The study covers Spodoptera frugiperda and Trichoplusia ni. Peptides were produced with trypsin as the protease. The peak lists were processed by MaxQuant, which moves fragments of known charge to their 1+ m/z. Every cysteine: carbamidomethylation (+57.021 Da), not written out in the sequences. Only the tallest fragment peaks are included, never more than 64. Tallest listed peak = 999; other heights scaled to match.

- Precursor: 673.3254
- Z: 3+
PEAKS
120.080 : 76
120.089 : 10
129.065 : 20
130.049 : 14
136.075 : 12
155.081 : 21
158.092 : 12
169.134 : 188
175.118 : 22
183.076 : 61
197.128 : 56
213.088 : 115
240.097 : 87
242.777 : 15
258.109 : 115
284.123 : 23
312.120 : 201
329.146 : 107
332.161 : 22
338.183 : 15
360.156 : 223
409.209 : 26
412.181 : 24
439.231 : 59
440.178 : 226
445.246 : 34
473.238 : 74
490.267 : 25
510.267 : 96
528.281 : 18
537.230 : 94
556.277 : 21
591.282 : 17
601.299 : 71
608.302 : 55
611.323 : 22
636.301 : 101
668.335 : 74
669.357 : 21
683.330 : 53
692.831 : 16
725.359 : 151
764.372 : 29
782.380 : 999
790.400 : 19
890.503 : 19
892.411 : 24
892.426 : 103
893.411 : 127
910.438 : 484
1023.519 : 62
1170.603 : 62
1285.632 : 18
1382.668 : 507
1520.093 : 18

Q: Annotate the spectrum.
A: y8 at 782.380; y13 at 1382.668; y9 at 910.438; b4 at 440.178; internal PDF at 360.156; b3 at 312.120; internal PV-CO at 169.134; y7 at 725.359; y9-NH3 at 893.411; internal EQ at 258.109; internal PD at 213.088; internal AEQ at 329.146; y9-H2O at 892.426; b6 at 636.301; y4 at 510.267; b5 at 537.230; internal EQ-H2O at 240.097; immonium F at 120.080; y6 at 668.335; internal PDFL at 473.238; internal PDFLQ at 601.299; y11 at 1170.603; y10 at 1023.519; b2 at 183.076; y3 at 439.231; internal PV at 197.128; a6 at 608.302; y13-NH3++ at 683.330; y8-H2O at 764.372; internal PVPD at 409.209; a4 at 412.181; a3 at 284.123; y5 at 611.323; y1 at 175.118; internal PVPDFL at 669.357; a2 at 155.081; internal PVPDF at 556.277; y12 at 1285.632; y2 at 338.183; immonium Y at 136.075; y1-NH3 at 158.092

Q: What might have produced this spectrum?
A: [Gln->pyro-Glu]-QAEQPVPDFLQGGGTATYR
Confidence: 99%

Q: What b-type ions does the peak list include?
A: b2, b3, b4, b5 and b6.